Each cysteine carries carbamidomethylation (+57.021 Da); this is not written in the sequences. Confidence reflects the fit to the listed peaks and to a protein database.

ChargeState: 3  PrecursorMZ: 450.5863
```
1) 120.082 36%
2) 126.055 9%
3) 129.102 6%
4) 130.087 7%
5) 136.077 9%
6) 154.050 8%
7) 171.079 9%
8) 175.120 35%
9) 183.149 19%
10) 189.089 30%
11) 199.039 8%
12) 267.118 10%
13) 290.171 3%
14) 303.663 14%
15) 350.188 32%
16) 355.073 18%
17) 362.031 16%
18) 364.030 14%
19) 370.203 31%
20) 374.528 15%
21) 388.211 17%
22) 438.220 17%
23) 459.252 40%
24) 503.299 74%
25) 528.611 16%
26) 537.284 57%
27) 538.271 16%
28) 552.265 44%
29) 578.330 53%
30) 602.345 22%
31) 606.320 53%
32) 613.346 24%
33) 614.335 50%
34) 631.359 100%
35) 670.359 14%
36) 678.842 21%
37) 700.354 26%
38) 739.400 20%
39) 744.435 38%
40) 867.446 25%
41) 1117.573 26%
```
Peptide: HLHAFIQTQVR - 99%
PTMs: none | Mass error: +0.5 ppm | Matched intensity: 47% | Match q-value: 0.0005 | Protein match: Endophilin B, isoform A (EndoB, Q8SYD9) | Position in protein: 240-250 | Precursor neutral mass: 1348.737 Da
Assigned peaks:
631.36 y5
503.30 y4
606.32 b5
614.34 y5-NH3
459.25 b4
744.44 y6
120.08 imm. F
175.12 y1
370.20 b3-H2O
613.35 y5-H2O
388.21 b3
303.66 b5 2+

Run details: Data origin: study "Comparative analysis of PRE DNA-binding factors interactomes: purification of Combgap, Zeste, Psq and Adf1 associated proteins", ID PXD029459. The biological material was derived from Drosophila melanogaster. Protease for the digest: trypsin. Source instrument: Orbitrap Fusion Lumos.